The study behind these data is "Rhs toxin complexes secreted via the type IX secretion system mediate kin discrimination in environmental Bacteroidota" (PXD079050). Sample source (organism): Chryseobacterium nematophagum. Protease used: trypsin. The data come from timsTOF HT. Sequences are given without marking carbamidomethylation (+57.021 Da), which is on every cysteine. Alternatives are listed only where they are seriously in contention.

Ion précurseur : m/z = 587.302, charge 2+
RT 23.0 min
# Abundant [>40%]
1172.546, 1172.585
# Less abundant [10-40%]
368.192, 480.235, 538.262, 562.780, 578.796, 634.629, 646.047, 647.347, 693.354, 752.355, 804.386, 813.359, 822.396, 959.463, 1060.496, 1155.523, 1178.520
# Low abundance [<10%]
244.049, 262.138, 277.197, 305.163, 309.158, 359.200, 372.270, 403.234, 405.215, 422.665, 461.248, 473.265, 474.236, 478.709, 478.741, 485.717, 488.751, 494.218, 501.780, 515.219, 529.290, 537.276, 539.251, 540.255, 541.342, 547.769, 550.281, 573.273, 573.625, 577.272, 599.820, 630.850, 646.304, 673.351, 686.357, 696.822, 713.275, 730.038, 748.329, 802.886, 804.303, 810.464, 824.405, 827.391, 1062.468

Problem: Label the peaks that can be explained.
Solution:
  537.276 y4+
  693.354 y6+
  822.396 y7+
  959.463 y8+
  480.235 y8++
  1060.496 y9+
  538.262 b5+
  752.355 b7+
  405.215 y3-NH3+
  804.386 y7-H2O+
  578.796 p-NH3++

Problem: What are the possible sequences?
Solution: LTHEGVDQFK (prob. 99%)

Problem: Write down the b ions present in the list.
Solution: b5 and b7.

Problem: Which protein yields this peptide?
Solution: SRPBCC domain-containing protein (D1631_09075, A0A3M7TG45), residues 102 to 111; the same sequence is also encoded elsewhere (other genes: 1).

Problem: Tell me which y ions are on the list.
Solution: y4, y6, y7, y8 and y9.

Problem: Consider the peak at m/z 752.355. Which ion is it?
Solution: Ion b7+ is the peak at m/z 752.355: the first 7 residues (LTHEGVD), charge 1+.